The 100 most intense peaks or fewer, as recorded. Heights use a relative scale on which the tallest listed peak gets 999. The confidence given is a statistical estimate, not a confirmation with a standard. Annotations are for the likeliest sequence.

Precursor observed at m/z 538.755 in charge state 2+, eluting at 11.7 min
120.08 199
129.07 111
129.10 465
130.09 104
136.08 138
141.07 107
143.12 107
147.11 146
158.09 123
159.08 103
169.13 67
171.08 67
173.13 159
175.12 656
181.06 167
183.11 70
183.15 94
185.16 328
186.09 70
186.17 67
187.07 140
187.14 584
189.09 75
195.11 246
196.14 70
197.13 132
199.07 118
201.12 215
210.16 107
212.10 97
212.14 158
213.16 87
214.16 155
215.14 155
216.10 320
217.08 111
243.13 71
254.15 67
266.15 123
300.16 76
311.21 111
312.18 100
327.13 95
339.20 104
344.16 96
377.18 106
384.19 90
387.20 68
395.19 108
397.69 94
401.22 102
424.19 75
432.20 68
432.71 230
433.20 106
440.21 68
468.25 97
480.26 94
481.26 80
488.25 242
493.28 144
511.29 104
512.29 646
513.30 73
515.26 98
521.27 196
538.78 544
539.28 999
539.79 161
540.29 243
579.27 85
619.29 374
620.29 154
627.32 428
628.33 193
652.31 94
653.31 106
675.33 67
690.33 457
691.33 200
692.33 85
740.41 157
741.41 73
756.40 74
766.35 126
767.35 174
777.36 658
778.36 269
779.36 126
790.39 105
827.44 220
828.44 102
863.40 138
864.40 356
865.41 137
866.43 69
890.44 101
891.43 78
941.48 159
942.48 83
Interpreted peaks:
175.12  y1
401.22  y3
488.25  y4
619.29  y5
690.33  y6
777.36  y7
890.44  y8
187.07  b2
300.16  b3
158.09  y1-NH3
384.19  y3-NH3
440.21  b5-H2O
159.08  a2
620.29  y5 M+1
691.33  y6 M+1
692.33  y6 M+2
778.36  y7 M+1
779.36  y7 M+2
Suggested sequence: ADLSAMSPER [almost certain]
Modified residues: none
Molecular formula: C43H73N13O17S
Monoisotopic mass: 1075.4968 Da
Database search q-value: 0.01
Neutral mass: 1075.495 Da
Order taken from the database: A1-D2, P8-E9

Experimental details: The proteins underwent trypsin digestion. The fragmentation method was HCD.